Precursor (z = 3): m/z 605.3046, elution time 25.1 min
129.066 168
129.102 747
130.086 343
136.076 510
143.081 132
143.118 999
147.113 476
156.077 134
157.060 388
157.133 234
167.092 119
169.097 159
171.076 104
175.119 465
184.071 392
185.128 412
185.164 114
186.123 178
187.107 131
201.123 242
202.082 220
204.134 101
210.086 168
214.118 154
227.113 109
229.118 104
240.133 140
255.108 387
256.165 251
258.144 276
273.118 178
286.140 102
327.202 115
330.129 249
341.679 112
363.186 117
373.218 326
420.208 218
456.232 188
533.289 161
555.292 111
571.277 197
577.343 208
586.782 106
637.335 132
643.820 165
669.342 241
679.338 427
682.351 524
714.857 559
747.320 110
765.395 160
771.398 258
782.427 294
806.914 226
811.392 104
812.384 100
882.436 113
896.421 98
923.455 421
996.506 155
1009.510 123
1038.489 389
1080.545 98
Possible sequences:
  [Carbamidomethyl]-GSALAAAEGRNPEIGSEK (0.65)
Precursor neutral mass: 1812.892 Da
Annotated peaks:
m/z 129.102: y1-H2O
m/z 130.086: y1-NH3
m/z 147.113: y1
m/z 184.071: b2-H2O
m/z 202.082: b2
m/z 214.118: int. AAA
m/z 255.108: b3-H2O
m/z 256.165: int. ALA
m/z 258.144: y2-H2O
m/z 273.118: b3
m/z 327.202: int. ALAA
m/z 363.186: y3
m/z 420.208: y4
m/z 533.289: y5
m/z 643.820: y12^2
m/z 679.338: y13^2
m/z 714.857: y14^2
m/z 771.398: y15^2
m/z 806.914: y16^2
m/z 1038.489: b11-NH3

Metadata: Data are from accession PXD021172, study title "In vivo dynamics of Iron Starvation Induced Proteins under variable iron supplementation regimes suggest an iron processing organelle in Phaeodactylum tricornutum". The biological source of the sample is Phaeodactylum tricornutum. The sample: material: cells. Digestion: trypsin. Acquisition was done on Q Exactive Plus.